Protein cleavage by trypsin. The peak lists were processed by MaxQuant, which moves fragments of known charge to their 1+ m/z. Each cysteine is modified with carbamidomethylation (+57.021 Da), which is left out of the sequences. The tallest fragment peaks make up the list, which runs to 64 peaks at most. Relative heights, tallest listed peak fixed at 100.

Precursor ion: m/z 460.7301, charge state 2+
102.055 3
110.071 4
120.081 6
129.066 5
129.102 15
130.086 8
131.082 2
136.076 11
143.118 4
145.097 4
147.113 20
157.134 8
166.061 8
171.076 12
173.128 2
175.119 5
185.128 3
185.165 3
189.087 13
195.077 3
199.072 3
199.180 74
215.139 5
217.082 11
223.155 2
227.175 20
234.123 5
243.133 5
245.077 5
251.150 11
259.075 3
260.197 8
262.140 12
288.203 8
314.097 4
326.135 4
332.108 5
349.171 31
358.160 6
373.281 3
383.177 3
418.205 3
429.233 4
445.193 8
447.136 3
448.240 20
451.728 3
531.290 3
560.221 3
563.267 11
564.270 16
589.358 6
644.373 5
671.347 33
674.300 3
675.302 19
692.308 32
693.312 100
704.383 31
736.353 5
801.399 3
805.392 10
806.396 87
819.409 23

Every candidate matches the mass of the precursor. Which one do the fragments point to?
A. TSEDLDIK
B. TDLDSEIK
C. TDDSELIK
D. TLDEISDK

Which one? C, TDDSELIK.

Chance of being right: 0.99
Ion assignments: 147.11 -> y1; 260.20 -> y2; 373.28 -> y3; 589.36 -> y5; 704.38 -> y6; 819.41 -> y7; 217.08 -> b2; 332.11 -> b3; 129.10 -> y1-H2O; 130.09 -> y1-NH3; 801.40 -> y7-H2O; 199.07 -> b2-H2O; 314.10 -> b3-H2O; 189.09 -> a2; 451.73 -> precursor-H2O++; 102.06 -> immonium E